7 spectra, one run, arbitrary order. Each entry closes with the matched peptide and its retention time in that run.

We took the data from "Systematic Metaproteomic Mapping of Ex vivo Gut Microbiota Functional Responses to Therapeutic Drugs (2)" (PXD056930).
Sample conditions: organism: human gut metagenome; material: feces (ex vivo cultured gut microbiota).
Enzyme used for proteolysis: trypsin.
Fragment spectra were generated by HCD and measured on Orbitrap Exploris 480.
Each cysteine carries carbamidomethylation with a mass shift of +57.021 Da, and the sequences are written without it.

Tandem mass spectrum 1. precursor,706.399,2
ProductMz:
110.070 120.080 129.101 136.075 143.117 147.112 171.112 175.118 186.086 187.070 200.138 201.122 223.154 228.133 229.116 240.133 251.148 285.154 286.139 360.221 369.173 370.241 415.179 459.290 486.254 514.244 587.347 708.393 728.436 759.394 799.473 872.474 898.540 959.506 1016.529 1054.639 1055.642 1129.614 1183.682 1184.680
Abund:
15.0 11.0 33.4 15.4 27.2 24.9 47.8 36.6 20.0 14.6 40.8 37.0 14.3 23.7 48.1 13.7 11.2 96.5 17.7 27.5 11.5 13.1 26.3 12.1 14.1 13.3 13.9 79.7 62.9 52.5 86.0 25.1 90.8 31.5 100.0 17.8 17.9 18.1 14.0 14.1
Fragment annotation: 175.118 [y1], 186.086 [int. AGG], 201.122 [a2], 228.133 [int. VAG], 229.116 [b2], 285.154 [int. VAGG], 286.139 [int. EGV], 370.241 [y3-NH3], 415.179 [b4], 486.254 [a5], 514.244 [b5], 728.436 [y8], 799.473 [y9], 898.540 [y10], 1054.639 [y12], 1055.642 [y12 isotope]
Top hit: VEEGVVAGGGVALVR
How sure: 99%
Retention time: 29.7 min

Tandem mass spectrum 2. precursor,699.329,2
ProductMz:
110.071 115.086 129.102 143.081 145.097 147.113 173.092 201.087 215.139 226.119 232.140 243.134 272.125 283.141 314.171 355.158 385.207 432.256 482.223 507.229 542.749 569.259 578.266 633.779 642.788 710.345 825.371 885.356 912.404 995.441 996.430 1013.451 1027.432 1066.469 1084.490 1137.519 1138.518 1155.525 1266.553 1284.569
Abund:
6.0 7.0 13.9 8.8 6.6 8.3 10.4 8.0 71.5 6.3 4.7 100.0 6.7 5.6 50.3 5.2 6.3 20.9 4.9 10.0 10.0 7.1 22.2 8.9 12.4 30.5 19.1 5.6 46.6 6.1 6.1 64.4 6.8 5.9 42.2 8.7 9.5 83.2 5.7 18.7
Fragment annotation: 115.086 [int. AA-CO], 129.102 [y1-H2O], 143.081 [int. AA], 145.097 [int. AT-CO], 147.113 [y1], 173.092 [int. AT], 201.087 [int. EA], 215.139 [a2], 243.134 [b2], 272.125 [int. EAA], 314.171 [b3], 385.207 [b4], 432.256 [y3], 507.229 [y8++], 542.749 [y9++], 569.259 [y10-H2O++], 578.266 [y10++], 633.779 [y11-H2O++], 642.788 [y11++], 710.345 [y5], 825.371 [y6], 912.404 [y7], 995.441 [y8-H2O], 996.430 [y8-NH3], 1013.451 [y8], 1066.469 [y9-H2O], 1084.490 [y9], 1137.519 [y10-H2O], 1138.518 [y10-H2O isotope], 1155.525 [y10], 1266.553 [y11-H2O], 1284.569 [y11]
Top hit: IEAATSDYDREK
How sure: 99%
Retention time: 18.2 min

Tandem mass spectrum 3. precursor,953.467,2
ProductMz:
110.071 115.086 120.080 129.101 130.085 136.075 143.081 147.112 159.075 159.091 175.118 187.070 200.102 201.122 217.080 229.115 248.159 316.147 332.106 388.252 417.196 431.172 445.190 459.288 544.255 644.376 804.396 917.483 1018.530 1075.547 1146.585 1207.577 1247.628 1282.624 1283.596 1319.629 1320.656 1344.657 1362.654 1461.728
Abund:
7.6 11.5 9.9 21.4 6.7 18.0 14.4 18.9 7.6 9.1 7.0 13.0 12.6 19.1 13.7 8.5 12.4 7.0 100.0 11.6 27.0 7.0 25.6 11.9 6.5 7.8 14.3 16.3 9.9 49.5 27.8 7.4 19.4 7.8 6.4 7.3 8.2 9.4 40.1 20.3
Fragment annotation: 115.086 [int. AA-CO], 129.101 [y1-H2O], 130.085 [y1-NH3], 143.081 [int. AA], 147.112 [y1], 159.075 [int. GT], 200.102 [int. AAG], 201.122 [int. DI-CO], 217.080 [b2], 229.115 [int. DI], 316.147 [int. VDT], 332.106 [b3], 388.252 [y4], 417.196 [a4], 445.190 [b4], 459.288 [y5], 544.255 [b5], 804.396 [y8], 917.483 [y9], 1018.530 [y10], 1075.547 [y11], 1146.585 [y12], 1247.628 [y13], 1344.657 [y14-H2O], 1362.654 [y14], 1461.728 [y15]
Top hit: TDDIVDTAGTLCNAAGALK
How sure: 99%
Retention time: 39.7 min

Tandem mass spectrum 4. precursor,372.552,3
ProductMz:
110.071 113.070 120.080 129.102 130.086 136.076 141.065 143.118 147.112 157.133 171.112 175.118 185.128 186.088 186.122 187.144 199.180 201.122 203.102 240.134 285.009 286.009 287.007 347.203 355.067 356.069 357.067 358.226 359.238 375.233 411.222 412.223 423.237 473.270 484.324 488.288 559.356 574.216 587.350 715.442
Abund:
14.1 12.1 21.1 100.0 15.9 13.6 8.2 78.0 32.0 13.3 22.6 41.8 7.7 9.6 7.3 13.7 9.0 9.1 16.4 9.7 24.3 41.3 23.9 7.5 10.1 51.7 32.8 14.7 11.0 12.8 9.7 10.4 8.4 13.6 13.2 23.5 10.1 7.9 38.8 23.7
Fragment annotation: 143.118 [a2], 171.112 [b2], 175.118 [y1], 358.226 [y6++], 359.238 [y3], 473.270 [y8++], 587.350 [y5], 715.442 [y6]
Top hit: AVTEKVEALR
How sure: 99%
Retention time: 17.6 min

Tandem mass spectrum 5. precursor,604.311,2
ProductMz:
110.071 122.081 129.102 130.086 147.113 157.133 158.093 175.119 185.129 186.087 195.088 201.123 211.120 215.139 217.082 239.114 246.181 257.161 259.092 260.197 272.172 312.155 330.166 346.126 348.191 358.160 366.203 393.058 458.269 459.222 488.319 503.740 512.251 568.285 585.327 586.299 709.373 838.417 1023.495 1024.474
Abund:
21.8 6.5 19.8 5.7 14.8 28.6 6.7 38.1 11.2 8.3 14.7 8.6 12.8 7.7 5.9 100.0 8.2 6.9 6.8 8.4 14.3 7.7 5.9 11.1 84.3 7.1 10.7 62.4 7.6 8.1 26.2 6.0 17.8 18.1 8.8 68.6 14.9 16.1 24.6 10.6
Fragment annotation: 110.071 [Imm-H], 157.133 [a2], 158.093 [y1-NH3], 175.119 [y1], 185.129 [b2], 272.172 [y2], 458.269 [y4], 503.740 [y10-NH3++], 512.251 [y10++], 709.373 [y7], 838.417 [y8], 1023.495 [y10]
Top hit: AIGQEGGHSVPR
How sure: 99%
Retention time: 11.2 min

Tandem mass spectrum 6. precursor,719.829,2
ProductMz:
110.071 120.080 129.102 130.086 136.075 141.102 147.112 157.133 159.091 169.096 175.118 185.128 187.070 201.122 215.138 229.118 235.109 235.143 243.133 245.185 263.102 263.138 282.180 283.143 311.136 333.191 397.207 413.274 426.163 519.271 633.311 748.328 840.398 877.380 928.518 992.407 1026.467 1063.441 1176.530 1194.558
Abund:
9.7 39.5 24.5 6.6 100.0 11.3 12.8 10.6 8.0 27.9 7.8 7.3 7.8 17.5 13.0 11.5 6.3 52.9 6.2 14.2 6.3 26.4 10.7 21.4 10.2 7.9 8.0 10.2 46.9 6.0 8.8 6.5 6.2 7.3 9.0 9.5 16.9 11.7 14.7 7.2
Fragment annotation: 129.102 [y1-H2O], 130.086 [y1-NH3], 136.075 [Imm-Y], 147.112 [y1], 157.133 [int. LA-CO], 159.091 [Imm-W], 185.128 [int. LA], 187.070 [int. AD], 235.143 [a2], 263.138 [b2], 333.191 [y2], 519.271 [y3], 633.311 [y4], 877.380 [y6], 992.407 [y7], 1063.441 [y8], 1176.530 [y9]
Top hit: YVLADEN(+0.98)NWWK
How sure: 85%
Runners-up: YVLADENN(+0.98)WWK [5%]
The fragments leave the site open.
Retention time: 41.1 min

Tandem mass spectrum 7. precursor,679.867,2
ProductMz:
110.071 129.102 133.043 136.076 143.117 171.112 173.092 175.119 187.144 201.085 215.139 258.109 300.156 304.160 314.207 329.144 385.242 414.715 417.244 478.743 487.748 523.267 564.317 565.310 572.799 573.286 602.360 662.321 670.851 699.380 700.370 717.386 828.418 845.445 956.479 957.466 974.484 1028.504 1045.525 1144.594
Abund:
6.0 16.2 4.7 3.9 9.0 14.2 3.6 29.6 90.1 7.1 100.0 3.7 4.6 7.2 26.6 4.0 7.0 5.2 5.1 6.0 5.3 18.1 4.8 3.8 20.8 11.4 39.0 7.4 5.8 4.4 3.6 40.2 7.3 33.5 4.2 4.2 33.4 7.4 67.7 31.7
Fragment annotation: 143.117 [int. VA-CO], 171.112 [int. VA], 173.092 [int. AE-CO], 175.119 [y1], 187.144 [a2], 201.085 [int. AE], 215.139 [b2], 258.109 [int. EQ], 300.156 [int. VAE], 304.160 [y2], 314.207 [b3], 329.144 [int. AEQ], 385.242 [b4], 414.715 [y7-NH3++], 417.244 [y3], 478.743 [y8-H2O++], 487.748 [y8++], 523.267 [y9++], 572.799 [y10++], 602.360 [y5], 699.380 [y6-H2O], 717.386 [y6], 828.418 [y7-NH3], 845.445 [y7], 956.479 [y8-H2O], 957.466 [y8-NH3], 974.484 [y8], 1028.504 [y9-NH3], 1045.525 [y9], 1144.594 [y10]
Top hit: TLVAEQN(+0.98)GKIER
How sure: 99%
Retention time: 16.0 min